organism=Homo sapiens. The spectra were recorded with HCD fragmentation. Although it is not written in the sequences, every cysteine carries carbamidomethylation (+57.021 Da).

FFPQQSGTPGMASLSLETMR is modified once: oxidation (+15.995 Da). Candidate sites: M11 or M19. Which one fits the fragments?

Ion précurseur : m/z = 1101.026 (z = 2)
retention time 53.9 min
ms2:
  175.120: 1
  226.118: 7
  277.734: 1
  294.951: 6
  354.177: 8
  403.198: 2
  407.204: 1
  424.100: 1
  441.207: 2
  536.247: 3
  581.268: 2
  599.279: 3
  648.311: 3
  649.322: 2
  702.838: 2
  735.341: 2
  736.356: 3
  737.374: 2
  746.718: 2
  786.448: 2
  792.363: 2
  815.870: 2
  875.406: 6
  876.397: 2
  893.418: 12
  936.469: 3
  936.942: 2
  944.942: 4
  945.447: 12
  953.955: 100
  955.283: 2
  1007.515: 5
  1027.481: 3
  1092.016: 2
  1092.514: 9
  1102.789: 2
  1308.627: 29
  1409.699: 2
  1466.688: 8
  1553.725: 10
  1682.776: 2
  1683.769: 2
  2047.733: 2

M11 bears the modification, and the peptide is FFPQQSGTPGM[Oxidation]ASLSLETMR. The signal assigned to y4 at 536.247, y8 at 936.469 and y9 at 1007.515 is compatible with M11 and not with M19.

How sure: very high, 99%
Matched peaks:
175.12: y1
226.12: internal PQ
354.18: internal PQQ
407.20: y3
441.21: internal PQQS
536.25: y4
599.28: internal PQQSGT
648.31: b5
649.32: y5
735.34: b6
736.36: y6
792.36: b7
875.41: b8-H2O
876.40: b8-NH3
893.42: b8
936.47: y8
944.94: y18-H2O^2+
945.45: y18-NH3^2+
953.96: y18^2+
1007.52: y9
1027.48: y19^2+
1092.02: p-H2O^2+
1092.51: p-NH3^2+
1308.63: y12
1466.69: y14
1553.73: y15